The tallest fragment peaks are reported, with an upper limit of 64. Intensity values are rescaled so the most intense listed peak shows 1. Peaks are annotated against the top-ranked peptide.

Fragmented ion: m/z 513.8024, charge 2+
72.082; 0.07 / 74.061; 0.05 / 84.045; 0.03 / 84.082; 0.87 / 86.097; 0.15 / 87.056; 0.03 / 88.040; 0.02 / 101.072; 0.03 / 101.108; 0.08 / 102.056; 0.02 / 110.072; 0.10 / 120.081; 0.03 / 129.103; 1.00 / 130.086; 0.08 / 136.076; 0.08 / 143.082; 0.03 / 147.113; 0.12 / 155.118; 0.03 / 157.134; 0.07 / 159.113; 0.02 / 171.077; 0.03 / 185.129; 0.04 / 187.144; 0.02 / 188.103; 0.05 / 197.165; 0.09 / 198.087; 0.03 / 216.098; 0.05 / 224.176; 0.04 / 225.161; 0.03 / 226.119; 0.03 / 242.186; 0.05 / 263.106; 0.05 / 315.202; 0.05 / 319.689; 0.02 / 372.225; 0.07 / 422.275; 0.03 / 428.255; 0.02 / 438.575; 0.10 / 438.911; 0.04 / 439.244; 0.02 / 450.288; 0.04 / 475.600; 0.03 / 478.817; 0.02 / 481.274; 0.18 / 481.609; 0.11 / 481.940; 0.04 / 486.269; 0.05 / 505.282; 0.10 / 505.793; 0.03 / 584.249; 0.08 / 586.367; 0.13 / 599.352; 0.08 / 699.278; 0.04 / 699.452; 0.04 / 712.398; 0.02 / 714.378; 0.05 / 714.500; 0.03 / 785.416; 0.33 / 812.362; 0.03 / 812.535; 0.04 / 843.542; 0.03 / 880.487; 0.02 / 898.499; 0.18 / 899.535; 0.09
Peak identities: {"y1": 147.113, "y3": 315.202, "y4": 372.225, "y5": 486.269, "y6": 599.352, "y7": 714.378, "y8": 785.416, "y9": 898.499, "b2": 242.186, "b4": 428.255, "b7": 712.398, "b9": 880.487, "y1-H2O": 129.103, "y1-NH3": 130.086, "b2-H2O": 224.176, "b2-NH3": 225.161, "a1": 101.108, "precursor-NH3 2+": 505.282, "internal GPA": 226.119, "immonium K-NH3": 84.082, "immonium L/I": 86.097, "immonium N": 87.056, "immonium D": 88.040}
Sequences that fit:
* KLADINGPAK, 99%
Modified residues: none | Elemental formula: C45H79N13O14 | Theoretical neutral mass: 1025.5869 Da | Precursor error: +3.2 ppm | Intensity explained: 62% | Order not shown by the fragments: P8-A9

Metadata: Source species: Homo sapiens. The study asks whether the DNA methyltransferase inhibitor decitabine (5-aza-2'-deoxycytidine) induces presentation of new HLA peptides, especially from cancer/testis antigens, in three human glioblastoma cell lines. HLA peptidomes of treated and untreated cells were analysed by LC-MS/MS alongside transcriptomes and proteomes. Conditions of this sample: material: glioblastoma cell line cells. The fragments were produced by HCD.